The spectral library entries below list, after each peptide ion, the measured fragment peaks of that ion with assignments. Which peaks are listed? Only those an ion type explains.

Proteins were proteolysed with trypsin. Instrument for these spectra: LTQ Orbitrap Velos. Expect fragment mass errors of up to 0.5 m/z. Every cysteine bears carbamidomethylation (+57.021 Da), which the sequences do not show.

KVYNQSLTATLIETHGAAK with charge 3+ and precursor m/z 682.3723
[346.34,13] y4
[391.33,9] b3
[483.38,31] y5
[584.41,51] y6
[713.44,92] y7
[714.54,46] y7 M+1
[826.57,100] y8
[827.69,63] y8 M+1
[833.61,29] b7
[879.28,32] b16 2+
[909.83,83] y17 2+
[939.62,36] y9
[950.18,39] b18 2+
[959.24,66] y18 2+
[1040.63,27] y10
[1088.70,22] b10-H2O
[1089.65,13] b10-H2O M+1
[1106.75,11] b10
[1111.65,14] y11
[1219.85,16] b11
[1220.73,12] b11 M+1
Match confidence: 0.99